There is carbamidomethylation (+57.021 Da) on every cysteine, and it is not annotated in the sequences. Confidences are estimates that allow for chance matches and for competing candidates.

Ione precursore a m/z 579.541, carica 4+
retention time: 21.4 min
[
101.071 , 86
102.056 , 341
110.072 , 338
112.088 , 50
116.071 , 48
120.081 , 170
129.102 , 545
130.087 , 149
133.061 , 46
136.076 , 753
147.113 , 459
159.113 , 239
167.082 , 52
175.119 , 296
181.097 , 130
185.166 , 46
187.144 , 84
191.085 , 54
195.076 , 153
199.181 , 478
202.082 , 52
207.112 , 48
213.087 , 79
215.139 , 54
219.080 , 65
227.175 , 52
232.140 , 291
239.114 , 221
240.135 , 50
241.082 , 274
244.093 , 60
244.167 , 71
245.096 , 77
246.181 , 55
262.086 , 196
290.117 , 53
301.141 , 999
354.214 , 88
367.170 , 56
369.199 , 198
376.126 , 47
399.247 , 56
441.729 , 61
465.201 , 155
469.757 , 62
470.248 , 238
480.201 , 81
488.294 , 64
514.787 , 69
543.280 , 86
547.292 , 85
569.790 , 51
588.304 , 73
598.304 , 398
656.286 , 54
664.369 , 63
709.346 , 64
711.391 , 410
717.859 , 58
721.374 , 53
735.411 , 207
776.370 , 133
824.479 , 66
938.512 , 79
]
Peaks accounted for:
y1+ +R 175.119
y2+ +G 232.140
y3+ +H 369.199
y4+ +T 470.248
y5+ +Q 598.304
y6+ +L 711.391
y7+ +L 824.479
y8+ +N 938.512
y8++ 469.757
y9++ +M[Oxidation] 543.280
b2+ +II 227.175
b6+ 664.369
b7+ +A 735.411
b8++ +M[Oxidation] 441.729
a2+ 199.181
AAM[Oxidation] internal 290.117
THQ internal 367.170
NM[Oxidation]N internal 376.126
Q immonium 101.071
H immonium 110.072
R-NH3 immonium 112.088
Y immonium 136.076
Call: IITHQAAM[Oxidation]AYNM[Oxidation]NLLQTHGR 99%
Modifications: oxidation on M8 and oxidation on M12 | Elemental formula: C98H159N31O30S2 | Bonds covered: 13 of 19 | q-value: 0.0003 | Protein match: Probable helicase with zinc finger domain (HELZ, P42694) | Protein positions: 1226-1245 | Species: Homo sapiens | Observed mass: 2314.135 Da

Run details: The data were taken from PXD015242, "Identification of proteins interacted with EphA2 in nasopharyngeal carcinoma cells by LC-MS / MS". The sample material stems from Homo sapiens. Conditions of this sample: strain: 5-8F nasopharyngeal carcinoma cell line; material: cell lysate; health: nasopharyngeal carcinoma; extract: anti-EphA2 co-immunoprecipitate, SDS-PAGE in-gel tryptic digest. The protein sample was treated with trypsin for digestion. Note that the data were acquired on Q Exactive with HCD fragmentation.